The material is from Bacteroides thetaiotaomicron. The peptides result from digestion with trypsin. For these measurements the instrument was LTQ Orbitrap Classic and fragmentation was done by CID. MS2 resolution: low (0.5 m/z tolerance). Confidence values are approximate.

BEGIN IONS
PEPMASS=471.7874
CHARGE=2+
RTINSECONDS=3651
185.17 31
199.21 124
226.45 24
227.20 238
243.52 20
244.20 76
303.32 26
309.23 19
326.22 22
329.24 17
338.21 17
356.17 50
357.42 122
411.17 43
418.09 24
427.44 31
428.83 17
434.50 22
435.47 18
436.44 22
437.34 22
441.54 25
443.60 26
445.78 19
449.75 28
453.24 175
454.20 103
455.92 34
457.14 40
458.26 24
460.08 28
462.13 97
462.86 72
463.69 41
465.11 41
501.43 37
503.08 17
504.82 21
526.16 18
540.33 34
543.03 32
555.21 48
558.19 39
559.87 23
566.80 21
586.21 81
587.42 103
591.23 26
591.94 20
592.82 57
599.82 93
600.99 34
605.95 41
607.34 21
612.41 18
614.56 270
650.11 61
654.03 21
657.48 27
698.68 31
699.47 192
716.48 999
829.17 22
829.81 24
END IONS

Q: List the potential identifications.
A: LLEMVLPK (99%)

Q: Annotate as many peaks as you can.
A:
y_2: 244.20
y_3: 357.42
y_5: 587.42
y_6: 716.48
b_2: 227.20
b_3: 356.17
b_6: 699.47
b_3-H2O: 338.21
a_2: 199.21

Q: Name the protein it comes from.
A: Adenylyl-sulfate kinase (cysC, Q8AAQ1), residues 190 to 197.

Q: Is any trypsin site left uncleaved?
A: Missed cleavages: none.

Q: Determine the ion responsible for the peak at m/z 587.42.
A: m/z 587.42 is labelled y_5, which refers to the last 5 residues (MVLPK), charge 1+.

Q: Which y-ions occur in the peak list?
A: y2, y3, y5 and y6.